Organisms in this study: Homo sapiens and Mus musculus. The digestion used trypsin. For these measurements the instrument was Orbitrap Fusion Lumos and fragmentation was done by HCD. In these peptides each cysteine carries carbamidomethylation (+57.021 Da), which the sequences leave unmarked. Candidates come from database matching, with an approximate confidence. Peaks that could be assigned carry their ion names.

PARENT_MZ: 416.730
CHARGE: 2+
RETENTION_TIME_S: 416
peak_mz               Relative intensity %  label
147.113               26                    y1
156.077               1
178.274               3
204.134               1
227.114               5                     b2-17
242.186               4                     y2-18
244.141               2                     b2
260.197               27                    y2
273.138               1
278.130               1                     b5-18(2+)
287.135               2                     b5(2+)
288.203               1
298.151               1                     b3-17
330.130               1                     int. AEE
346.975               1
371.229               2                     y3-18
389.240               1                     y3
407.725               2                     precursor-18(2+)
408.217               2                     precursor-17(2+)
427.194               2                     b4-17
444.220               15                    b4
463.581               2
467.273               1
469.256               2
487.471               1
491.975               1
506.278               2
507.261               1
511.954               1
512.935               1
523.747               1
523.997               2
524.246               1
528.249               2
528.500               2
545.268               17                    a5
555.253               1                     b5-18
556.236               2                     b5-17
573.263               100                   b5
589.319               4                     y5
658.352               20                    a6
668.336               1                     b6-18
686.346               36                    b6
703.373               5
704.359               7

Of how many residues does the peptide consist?
7 residues.

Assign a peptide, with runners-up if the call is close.
* SRAEELK [95%]

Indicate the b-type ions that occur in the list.
b2, b4, b5 and b6.

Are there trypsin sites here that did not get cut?
Number missed: 1, directly after R2.

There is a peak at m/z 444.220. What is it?
The ion b4 accounts for m/z 444.220: the first 4 residues (SRAE), charge 1+.

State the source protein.
Hyaluronan mediated motility receptor (HMMR, O75330, Homo sapiens), residues 408 to 414 (shared; other genes: 2).